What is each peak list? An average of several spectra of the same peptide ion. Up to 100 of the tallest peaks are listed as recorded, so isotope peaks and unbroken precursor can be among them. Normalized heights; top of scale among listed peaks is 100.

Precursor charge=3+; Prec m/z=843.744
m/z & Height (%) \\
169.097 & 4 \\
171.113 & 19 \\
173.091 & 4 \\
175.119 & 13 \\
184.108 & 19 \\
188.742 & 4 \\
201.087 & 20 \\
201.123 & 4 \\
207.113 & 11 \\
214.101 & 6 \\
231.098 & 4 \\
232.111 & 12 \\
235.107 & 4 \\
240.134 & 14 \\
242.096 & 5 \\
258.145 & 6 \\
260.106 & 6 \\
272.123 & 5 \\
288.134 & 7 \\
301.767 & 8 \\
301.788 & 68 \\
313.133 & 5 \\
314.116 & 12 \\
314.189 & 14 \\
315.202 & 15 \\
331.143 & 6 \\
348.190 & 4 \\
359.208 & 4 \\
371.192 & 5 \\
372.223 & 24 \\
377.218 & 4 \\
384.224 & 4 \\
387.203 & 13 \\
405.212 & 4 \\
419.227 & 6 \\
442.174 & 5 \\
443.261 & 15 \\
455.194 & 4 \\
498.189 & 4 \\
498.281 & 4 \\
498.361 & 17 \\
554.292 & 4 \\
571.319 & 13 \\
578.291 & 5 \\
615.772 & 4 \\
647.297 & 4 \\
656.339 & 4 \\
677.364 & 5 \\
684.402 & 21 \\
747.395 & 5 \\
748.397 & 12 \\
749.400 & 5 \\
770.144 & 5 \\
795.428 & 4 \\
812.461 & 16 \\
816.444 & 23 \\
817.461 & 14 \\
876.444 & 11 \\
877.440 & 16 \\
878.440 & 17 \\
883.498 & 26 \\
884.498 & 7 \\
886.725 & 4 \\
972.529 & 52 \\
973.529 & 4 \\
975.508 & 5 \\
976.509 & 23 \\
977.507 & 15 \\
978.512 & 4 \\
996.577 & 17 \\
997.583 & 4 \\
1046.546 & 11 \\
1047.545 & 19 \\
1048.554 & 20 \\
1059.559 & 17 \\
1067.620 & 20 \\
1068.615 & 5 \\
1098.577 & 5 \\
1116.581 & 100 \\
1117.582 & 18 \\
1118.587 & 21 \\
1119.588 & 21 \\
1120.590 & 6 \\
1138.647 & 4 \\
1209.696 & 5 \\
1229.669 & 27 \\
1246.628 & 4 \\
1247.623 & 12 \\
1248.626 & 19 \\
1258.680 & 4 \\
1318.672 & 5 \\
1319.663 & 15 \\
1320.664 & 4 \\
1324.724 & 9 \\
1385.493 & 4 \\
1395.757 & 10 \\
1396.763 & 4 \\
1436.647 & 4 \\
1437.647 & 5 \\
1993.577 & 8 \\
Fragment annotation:
y9: 883.50
y4: 372.22
y7: 684.40
y11: 1067.62
y10: 996.58
y8: 812.46
y3: 315.20
y5: 443.26
internal-GVT-H2O: 240.13
y6: 571.32
b3-NH3: 314.12
a2: 232.11
y15: 1395.76
y14: 1324.72
y9 isotope: 884.50
internal-GVT: 258.15
b2: 260.11
b3: 331.14
b2-H2O: 242.10
b4-H2O: 442.17
y11 isotope: 1068.62
y13: 1209.70
b3-H2O: 313.13
y2-NH3: 201.12
y10 isotope: 997.58
y6-NH3: 554.29
internal-ALAQ: 384.22
y8-NH3: 795.43
y15 isotope: 1396.76
y12: 1138.65
Proposed peptide: QMAESGVTLH[Phospho]ADAAALAQLQAGPAK
Posterior probability: 99%
Modifications: phosphorylation on H10
Chemical formula: C104H174N31O38PS
Matched intensity: 26%
Taxon: Escherichia coli

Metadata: Source species: Escherichia coli. Fragmentation technique: HCD.